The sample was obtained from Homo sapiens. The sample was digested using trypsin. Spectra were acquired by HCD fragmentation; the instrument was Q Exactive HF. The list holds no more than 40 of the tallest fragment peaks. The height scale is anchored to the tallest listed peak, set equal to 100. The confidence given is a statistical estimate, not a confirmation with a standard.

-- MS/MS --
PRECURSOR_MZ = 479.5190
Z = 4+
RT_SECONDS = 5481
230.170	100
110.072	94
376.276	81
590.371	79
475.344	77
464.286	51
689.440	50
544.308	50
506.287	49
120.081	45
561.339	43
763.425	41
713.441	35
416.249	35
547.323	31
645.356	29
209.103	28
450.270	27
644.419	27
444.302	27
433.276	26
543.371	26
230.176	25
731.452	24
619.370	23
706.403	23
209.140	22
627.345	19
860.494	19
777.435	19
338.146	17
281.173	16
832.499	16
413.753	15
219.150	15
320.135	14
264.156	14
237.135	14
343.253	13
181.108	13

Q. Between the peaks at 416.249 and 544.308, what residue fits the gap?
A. The residue mass of glutamine (Q) is 128.059, which matches the gap of 128.059.

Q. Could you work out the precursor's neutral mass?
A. The calculation (m/z − 1.00728) × 4 returns 1914.047 Da.

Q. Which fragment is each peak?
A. 376.276 (y1 +K[TMT6plex]); 475.344 (y2 +V); 590.371 (y3 +D); 689.440 (y4 +V); 413.753 (y5^2 +H); 416.249 (b1 +[TMT6plex]-W); 544.308 (b2 +Q); 645.356 (b3 +T); 627.345 (b3-18); 181.108 (internal AH-28); 209.103 (internal AH); 209.140 (internal HV-28); 237.135 (internal HV); 320.135 (internal EAH-18); 338.146 (internal EAH); 110.072 (H immonium); 230.170 (whole tag)

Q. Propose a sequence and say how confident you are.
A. {"[TMT6plex]-WQTMIEAHVDVK[TMT6plex]": "almost certain"}

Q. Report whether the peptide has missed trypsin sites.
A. There are none.

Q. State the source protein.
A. Small ribosomal subunit protein eS1 (RPS3A, P61247), residues 117 to 128.

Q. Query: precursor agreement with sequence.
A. Calculated m/z 479.5183 implies an error of +1.6 ppm.

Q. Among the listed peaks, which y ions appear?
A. y1, y2, y3, y4 and y5.